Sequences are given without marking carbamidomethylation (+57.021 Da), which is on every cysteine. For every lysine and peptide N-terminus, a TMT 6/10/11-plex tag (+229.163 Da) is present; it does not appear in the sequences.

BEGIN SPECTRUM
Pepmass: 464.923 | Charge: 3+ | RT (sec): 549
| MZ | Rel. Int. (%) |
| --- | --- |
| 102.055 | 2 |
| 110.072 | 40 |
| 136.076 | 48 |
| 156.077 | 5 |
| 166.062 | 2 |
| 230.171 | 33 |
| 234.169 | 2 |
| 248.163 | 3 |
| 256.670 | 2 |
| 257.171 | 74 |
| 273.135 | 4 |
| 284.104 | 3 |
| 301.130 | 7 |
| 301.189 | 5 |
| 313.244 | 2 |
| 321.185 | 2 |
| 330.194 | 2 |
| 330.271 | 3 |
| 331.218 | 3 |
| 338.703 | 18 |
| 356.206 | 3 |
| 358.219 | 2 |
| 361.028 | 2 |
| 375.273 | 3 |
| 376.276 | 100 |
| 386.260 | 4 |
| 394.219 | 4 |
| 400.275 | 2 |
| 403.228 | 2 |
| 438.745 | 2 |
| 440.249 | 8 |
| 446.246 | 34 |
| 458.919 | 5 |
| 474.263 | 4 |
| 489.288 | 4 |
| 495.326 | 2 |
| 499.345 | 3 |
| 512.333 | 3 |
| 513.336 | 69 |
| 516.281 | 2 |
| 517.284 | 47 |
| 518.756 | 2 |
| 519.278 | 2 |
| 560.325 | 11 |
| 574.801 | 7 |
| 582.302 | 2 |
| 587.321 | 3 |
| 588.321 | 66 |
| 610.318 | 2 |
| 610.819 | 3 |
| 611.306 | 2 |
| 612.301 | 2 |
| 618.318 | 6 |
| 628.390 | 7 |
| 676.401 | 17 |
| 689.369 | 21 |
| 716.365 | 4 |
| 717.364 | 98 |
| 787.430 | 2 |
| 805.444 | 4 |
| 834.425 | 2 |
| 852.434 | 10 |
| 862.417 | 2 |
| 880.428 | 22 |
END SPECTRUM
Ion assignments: 376.276 (y_1 +K) | 513.336 (y_2 +H) | 257.171 (y_2^2+) | 676.401 (y_3 +Y) | 338.703 (y_3^2+) | 805.444 (y_4 +E) | 403.228 (y_4^2+) | 438.745 (y_5^2+ +A) | 474.263 (y_6^2+ +A) | 331.218 (b_1 +T) | 446.246 (b_2 +D) | 517.284 (b_3 +A) | 588.321 (b_4 +A) | 717.364 (b_5 +E) | 880.428 (b_6 +Y) | 495.326 (y_2-H2O) | 330.194 (y_3-NH3^2+) | 787.430 (y_4-H2O) | 394.219 (y_4-H2O^2+) | 862.417 (b_6-H2O) | 489.288 (a_3) | 560.325 (a_4) | 689.369 (a_5) | 852.434 (a_6) | 458.919 (parent-H2O^3+) | 273.135 (internal YH-CO) | 301.130 (internal YH) | 102.055 (imm. E) | 110.072 (imm. H) | 136.076 (imm. Y) | 230.171 (intact tag)
Assignment: TDAAEYHK
Match confidence: confident, 99%
Next best: none close
PTMs: only the fixed ones; Molecular formula: C56[13C]8H99N13[15N]2O19; Theoretical neutral mass: 1391.7451 Da; Matched intensity: 88%; Bond coverage: 7 of 7; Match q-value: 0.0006; From protein: 40S ribosomal protein S6 (CHLRE_09g400650v5, A8J1G8); Location: 208-215; Organism: Chlamydomonas reinhardtii; Precursor neutral mass: 1391.747 Da; Residues whose order the peaks leave open: none

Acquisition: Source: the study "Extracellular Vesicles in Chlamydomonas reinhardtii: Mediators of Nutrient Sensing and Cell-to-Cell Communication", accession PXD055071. The origin of the sample is Chlamydomonas reinhardtii. Experimental condition: material: extracellular vesicles from culture medium. Proteolysis: trypsin. The fragmentation method was HCD, and the measurements were made on Orbitrap Fusion.